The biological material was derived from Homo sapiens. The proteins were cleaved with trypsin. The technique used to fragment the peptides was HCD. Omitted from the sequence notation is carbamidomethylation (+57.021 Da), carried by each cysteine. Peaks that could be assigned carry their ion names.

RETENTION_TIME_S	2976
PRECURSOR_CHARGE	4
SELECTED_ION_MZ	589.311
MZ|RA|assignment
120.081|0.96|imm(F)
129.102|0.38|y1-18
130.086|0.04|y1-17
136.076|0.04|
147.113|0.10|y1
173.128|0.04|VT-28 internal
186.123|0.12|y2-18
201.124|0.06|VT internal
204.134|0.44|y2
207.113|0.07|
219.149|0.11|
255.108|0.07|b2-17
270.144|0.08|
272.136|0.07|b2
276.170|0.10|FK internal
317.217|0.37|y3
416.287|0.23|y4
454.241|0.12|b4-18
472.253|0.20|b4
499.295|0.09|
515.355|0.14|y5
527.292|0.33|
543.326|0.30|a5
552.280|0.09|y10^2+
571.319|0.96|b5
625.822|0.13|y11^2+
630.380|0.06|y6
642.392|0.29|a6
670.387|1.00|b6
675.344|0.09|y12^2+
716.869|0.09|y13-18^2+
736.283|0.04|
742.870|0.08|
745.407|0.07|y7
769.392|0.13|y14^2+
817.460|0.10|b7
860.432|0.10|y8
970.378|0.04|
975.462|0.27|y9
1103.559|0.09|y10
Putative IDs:
1) DRVTVVFSTVFKDDDDVVIGK (very strong)
Mods: none | Explained intensity: 89% | Bond coverage: 17 of 20 | Organism: Homo sapiens | Observed mass: 2353.215 Da | Order not fixed by the main ion series: D1-R2, V3-T4, S8-T9